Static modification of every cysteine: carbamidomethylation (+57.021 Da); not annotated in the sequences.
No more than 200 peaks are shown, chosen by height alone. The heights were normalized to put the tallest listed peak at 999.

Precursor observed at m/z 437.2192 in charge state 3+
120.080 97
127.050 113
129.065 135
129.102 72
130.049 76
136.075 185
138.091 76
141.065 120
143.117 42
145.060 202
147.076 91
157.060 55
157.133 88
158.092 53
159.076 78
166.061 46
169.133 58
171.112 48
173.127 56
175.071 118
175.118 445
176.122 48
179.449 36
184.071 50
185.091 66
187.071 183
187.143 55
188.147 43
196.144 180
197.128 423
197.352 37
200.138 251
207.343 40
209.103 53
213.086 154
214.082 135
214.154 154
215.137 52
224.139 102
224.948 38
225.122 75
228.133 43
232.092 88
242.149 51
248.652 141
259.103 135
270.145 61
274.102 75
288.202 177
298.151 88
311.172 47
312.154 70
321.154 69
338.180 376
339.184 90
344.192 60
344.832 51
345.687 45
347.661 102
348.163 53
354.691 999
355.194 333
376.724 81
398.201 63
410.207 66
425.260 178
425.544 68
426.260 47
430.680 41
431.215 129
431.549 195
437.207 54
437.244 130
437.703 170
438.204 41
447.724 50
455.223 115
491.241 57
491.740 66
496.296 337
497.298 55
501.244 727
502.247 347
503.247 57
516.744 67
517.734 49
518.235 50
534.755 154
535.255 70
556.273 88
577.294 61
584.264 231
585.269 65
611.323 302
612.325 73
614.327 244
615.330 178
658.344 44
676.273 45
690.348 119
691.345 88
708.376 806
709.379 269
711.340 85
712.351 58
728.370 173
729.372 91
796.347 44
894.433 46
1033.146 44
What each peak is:
y6^2	354.691
y6	708.376
y4	496.296
y6^2 iso1	355.194
y5	611.323
y6 iso1	709.379
b6-H2O	584.264
parent-H2O^3 iso1	431.549
y3	425.260
y2	288.202
a2	214.154
y10^2	534.755
y4^2	248.652
SSG-H2O internal	214.082
parent-H2O^3	431.215
b5-H2O	455.223
b2-H2O	224.139
SSG internal	232.092
b2-NH3	225.122
SGE internal	274.102
y5 iso1	612.325
b3-NH3	312.154
y10^2 iso1	535.255
y9^2 iso1	491.740
y7-H2O^2	410.207
b6-H2O iso1	585.269
b4-H2O	398.201
y9^2	491.241
y4 iso1	497.298
b2	242.149
y8^2	447.724
y3 iso1	426.260
b3-H2O	311.172
y8	894.433
y6-H2O^2	345.687
b8-H2O	796.347
Proposed peptides:
  QLSSGEPDAHRL [almost certain]
Modified residues: none; Molecular formula: C54H88N18O20; Monoisotopic mass: 1308.6422 Da; Mass error: -4.9 ppm; Share of listed intensity explained: 42%; Bonds covered: 8 of 11; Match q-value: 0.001; Protein: Uncharacterized protein (NVIE_024640, A0A060HML0); Protein positions: 60-71; Species: Nitrososphaera viennensis; Measured neutral mass: 1308.636 Da; Termini: one end was not made by the enzyme

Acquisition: In terms of species, the sample is from Nitrososphaera viennensis EN76. Experimental condition: strain: EN76; material: membrane protein complex (ammonia monooxygenase band); treatment: DSSO cross-linking; medium: freshwater medium with ammonium chloride and pyruvate, continuous culture; extract: DDM membrane extract, BN-PAGE band 7. Cleavage enzyme: trypsin. MS/MS on Q Exactive HF, fragmentation by HCD.